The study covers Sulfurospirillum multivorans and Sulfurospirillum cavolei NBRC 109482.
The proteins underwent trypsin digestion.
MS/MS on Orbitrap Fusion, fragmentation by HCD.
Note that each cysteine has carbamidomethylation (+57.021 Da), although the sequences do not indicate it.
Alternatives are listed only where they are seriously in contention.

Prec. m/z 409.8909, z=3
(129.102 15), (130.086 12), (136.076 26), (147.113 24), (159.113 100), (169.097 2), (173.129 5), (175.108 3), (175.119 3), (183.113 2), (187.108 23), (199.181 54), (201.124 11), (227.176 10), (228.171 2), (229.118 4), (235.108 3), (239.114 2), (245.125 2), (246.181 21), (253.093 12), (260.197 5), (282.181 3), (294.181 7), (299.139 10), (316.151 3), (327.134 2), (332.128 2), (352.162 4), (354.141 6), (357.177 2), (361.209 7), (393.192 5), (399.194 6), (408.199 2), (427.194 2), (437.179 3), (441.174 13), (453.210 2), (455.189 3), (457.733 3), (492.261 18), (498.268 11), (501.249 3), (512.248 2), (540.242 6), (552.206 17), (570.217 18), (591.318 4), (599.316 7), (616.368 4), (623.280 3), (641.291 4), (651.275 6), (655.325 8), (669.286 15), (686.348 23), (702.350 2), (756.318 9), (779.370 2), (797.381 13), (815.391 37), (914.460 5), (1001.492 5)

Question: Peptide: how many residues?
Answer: 11 residues long.

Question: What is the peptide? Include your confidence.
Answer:
#1 LLSVESTHDVK: secure

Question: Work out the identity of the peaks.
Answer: a2 = 199.181; y7 = 815.391; y1 = 147.113; y6 = 686.348; y2 = 246.181; y1-H2O = 129.102; y7-H2O = 797.381; STHD internal = 441.174; y1-NH3 = 130.086; y4 = 498.268; b2 = 227.176; y3 = 361.209; y5 = 599.316; THD internal = 354.141; y7-H2O 2+ = 399.194; y9 = 1001.492; y8 = 914.460; HDV internal = 352.162; ESTH internal = 455.189; y9 2+ = 501.249; SVE internal = 316.151; y8 2+ = 457.733; y7 2+ = 408.199; y2-H2O = 228.171; THDV internal = 453.210

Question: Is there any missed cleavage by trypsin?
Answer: No, none.

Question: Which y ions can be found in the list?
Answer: y1, y2, y3, y4, y5, y6, y7, y8 and y9.

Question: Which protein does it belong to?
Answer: RND family multidrug efflux pump (SMUL_1711, A0AA86ALN5, Sulfurospirillum multivorans), residues 152 to 162.